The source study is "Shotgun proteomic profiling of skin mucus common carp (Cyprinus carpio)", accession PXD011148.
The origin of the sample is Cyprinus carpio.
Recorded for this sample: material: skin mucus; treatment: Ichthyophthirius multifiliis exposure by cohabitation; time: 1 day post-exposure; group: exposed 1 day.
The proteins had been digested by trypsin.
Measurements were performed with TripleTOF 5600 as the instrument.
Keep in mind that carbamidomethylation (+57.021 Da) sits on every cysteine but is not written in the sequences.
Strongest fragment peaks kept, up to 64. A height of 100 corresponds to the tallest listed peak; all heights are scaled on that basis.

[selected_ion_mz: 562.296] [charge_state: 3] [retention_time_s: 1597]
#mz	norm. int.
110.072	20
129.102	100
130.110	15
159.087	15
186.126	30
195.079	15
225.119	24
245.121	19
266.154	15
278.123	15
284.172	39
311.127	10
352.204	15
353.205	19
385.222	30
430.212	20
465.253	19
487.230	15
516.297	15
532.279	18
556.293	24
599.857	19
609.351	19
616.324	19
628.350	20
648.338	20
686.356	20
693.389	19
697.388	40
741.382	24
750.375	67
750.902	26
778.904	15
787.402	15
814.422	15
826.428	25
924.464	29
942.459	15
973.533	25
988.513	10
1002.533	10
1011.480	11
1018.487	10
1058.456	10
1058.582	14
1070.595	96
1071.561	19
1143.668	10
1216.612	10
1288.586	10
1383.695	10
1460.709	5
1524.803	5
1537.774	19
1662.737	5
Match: GKWDKPFEAQLTHK 99%
PTMs: none
Explained intensity: 39%
Bonds covered: 7 of 13
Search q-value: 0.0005
Neutral mass: 1683.866 Da
Fragment ions: 284.172 is y2, 385.222 is y3, 697.388 is y6, 826.428 is y7, 750.375 is y12^2, 814.422 is y13^2, 186.126 is b2, 487.230 is b4, 129.102 is y1-18, 648.338 is y11-18^2, 741.382 is y12-18^2, 1383.695 is b12-18, 556.293 is parent-18^3, 110.072 is H immonium